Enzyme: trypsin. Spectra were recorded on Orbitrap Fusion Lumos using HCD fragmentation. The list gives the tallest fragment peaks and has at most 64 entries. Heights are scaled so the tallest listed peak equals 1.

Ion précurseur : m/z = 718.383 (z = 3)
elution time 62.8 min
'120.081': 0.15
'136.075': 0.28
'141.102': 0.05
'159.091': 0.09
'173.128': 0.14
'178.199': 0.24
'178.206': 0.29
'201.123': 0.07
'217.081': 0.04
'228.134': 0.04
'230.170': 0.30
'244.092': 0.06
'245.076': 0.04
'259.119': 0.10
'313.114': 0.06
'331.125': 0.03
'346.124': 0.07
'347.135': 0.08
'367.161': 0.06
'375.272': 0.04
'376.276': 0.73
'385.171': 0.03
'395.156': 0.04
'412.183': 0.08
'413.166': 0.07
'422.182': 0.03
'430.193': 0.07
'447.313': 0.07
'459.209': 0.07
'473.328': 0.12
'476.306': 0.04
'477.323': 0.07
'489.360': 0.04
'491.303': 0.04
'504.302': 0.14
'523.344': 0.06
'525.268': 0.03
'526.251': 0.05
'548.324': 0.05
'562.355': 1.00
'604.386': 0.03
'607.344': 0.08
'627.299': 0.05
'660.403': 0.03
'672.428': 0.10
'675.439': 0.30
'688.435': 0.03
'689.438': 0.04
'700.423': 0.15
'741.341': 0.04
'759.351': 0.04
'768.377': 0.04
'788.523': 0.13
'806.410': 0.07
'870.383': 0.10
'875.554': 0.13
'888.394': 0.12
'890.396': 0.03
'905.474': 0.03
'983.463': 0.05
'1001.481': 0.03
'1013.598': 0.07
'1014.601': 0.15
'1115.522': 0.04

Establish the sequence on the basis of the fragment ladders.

The neutral mass of the precursor (m/z 718.383, 3+) is 2152.127 Da.

Series: y; read from: C-terminus; start: water plus a proton (19.018):
y1 376.276: +357.258 = K(+229.16)
y2 562.355: +186.079 = W
y3 675.439: +113.084 = L/I
y4 788.523: +113.084 = L/I
y5 875.554: +87.031 = S
The gap from the last y ion to the whole peptide (MH+) is 1277.58, which corresponds to a gap, not read here

b fragments, read from the N-terminus, starting with one proton (1.007):
b2 244.092: +243.085 = possibly D + Q, or E + N, or G + W (order not shown)
b3 331.125: +87.033 = S
b4 430.193: +99.068 = V
b(n) 759.351: +329.158 = a gap, not read here
b(n) 888.394: +129.043 = E
b(n) 1001.481: +113.087 = L/I
b(n) 1115.522: +114.041 = N

Between the cleavages of b 1115.522 and y 875.554, by the precursor mass: 163.07 = Y

Result: [gap 243.085]SV[gap 329.158]ELNYSLLWK(+229.16), incomplete where a mass is shown. Each L may be isoleucine.

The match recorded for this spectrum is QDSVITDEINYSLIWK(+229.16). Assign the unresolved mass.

243.085 = QD (calculated 243.086)
329.158 = ITD (calculated 329.159)
Calculated mass 2152.125 Da; observed 2152.127 Da.

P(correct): 99%
Peak annotations:
136.08 imm. Y
159.09 imm. W
173.13 internal SL-CO
201.12 internal SL
217.08 internal TD
228.13 internal IN
230.17 tag ion
244.09 b2
245.08 internal DE
313.11 b3-H2O
331.13 b3
346.12 internal TDE
376.28 y1
412.18 b4-H2O
413.17 b4-NH3
430.19 b4
459.21 internal ITDE
525.27 b5-H2O
526.25 b5-NH3
562.36 y2
627.30 b6-NH3
675.44 y3
741.34 b7-H2O
759.35 b7
788.52 y4
870.38 b8-H2O
875.55 y5
888.39 b8
983.46 b9-H2O
1001.48 b9
1115.52 b10